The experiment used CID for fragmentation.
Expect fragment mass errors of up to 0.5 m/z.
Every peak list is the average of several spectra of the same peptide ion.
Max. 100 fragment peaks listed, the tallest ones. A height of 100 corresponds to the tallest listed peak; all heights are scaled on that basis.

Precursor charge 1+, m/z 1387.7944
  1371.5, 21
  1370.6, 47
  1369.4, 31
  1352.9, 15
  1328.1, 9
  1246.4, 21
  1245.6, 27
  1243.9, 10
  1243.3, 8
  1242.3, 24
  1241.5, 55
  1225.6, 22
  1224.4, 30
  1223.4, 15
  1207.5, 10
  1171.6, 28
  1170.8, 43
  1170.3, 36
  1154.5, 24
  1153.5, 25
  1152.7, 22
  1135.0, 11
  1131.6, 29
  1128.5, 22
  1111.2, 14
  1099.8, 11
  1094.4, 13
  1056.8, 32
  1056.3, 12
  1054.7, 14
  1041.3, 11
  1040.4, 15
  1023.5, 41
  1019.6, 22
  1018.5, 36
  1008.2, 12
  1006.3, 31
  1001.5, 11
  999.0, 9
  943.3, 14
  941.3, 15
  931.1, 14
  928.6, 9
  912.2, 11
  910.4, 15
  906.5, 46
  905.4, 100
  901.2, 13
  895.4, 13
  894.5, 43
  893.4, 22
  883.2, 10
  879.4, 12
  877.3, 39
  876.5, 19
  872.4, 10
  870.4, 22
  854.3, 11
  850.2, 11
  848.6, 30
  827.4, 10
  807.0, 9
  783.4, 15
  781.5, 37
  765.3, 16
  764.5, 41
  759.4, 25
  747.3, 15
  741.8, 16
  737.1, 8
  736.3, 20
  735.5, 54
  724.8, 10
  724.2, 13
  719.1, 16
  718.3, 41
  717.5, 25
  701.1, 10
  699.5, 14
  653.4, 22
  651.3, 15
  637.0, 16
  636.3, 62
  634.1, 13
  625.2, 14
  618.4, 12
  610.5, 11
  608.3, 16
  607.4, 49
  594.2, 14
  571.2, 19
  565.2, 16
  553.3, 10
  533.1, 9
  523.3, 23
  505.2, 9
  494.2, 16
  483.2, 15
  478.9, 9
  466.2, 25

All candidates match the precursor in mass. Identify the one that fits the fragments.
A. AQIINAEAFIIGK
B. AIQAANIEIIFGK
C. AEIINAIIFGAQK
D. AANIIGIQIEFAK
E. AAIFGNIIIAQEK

D, that is, AANIIGIQIEFAK. Compare the matched b and y ions: 2 for A, 1 for B, 1 for C, 15 for D and 4 for E.

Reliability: 99%
Fragment annotation: 483.2: b5, 494.2: y4, 607.4: y5, 608.3: y5+i, 653.4: b7, 718.3: y6-NH3, 735.5: y6, 781.5: b8, 876.5: b9-H2O, 894.5: b9, 895.4: b9+i, 905.4: y8, 906.5: y8+i, 1018.5: y9, 1019.6: y9+i, 1023.5: b10, 1131.6: y10, 1152.7: b11-H2O, 1170.8: b11, 1241.5: b12, 1242.3: b12+i, 1245.6: y11, 1246.4: y11+i